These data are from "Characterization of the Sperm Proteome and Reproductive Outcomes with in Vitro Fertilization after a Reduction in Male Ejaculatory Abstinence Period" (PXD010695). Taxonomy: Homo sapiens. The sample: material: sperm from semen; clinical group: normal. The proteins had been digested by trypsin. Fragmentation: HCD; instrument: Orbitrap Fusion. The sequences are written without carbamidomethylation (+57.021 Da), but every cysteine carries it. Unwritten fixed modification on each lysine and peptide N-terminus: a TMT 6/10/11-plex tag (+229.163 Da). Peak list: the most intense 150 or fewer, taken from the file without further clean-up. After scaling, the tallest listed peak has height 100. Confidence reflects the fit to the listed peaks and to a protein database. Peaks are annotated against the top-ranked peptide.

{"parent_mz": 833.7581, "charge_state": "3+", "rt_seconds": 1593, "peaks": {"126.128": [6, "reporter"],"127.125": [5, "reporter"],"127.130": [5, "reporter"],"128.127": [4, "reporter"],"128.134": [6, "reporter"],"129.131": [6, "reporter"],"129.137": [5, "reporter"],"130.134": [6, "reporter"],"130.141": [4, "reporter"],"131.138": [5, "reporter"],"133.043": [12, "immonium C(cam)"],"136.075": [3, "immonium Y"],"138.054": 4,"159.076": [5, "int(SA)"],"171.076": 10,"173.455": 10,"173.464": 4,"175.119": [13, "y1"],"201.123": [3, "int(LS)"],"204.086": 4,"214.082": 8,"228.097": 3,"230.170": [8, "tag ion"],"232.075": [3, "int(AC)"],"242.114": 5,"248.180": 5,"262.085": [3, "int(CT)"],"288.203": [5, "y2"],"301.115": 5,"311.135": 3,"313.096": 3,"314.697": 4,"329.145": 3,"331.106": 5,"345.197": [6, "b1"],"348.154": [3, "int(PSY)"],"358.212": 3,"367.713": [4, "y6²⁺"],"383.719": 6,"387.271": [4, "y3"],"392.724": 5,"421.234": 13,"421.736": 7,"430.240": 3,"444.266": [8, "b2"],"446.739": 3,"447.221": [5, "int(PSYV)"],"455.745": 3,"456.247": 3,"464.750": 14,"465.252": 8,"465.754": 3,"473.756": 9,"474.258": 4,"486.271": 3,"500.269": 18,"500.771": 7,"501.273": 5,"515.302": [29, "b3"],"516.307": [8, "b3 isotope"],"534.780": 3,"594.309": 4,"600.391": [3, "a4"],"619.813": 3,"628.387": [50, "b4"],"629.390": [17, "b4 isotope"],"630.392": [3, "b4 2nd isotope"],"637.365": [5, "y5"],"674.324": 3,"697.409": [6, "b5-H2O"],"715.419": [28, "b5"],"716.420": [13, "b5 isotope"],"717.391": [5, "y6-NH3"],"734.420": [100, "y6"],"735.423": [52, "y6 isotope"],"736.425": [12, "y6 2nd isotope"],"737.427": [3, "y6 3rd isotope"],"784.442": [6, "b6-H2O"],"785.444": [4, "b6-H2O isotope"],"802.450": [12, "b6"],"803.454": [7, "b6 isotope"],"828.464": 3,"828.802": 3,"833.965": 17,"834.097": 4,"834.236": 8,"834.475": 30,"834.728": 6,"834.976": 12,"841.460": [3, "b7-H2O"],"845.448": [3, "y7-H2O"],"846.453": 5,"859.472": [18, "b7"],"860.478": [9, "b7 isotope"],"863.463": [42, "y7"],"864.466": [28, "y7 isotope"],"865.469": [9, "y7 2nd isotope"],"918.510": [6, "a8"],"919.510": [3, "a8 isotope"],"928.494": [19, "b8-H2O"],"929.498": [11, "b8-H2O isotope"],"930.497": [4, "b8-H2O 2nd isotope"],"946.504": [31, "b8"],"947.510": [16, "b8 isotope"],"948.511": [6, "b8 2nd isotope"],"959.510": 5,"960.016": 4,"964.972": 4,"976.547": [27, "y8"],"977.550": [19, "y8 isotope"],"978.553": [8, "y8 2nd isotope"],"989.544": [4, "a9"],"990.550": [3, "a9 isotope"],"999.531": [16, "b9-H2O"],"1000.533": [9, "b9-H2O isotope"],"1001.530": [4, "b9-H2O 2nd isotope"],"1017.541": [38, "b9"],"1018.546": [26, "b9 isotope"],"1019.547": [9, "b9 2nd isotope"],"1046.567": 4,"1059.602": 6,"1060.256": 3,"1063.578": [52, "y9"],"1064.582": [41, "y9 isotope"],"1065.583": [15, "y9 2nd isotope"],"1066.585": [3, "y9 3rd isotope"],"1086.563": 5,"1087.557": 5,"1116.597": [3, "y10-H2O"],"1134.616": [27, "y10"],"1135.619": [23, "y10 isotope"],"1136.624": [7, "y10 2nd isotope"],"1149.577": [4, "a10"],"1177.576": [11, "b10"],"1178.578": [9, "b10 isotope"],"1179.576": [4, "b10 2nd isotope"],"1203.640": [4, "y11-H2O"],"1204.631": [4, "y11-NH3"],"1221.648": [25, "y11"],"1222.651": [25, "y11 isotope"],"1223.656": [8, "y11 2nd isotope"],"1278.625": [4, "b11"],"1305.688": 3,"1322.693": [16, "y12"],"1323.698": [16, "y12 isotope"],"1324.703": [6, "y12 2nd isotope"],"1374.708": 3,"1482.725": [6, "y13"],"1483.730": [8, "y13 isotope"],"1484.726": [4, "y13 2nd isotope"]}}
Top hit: DVALSSGSACTSASLEPSYVLR (prob. 99%)
Modifications: only the fixed ones
Formula: C103[13C]4H176N27[15N]O38S
Monoisotopic mass: 2498.2526 Da
Precursor mass error: -0.0 ppm
Matched intensity: 78%
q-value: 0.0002
Taxon: Homo sapiens
Precursor neutral mass: 2498.252 Da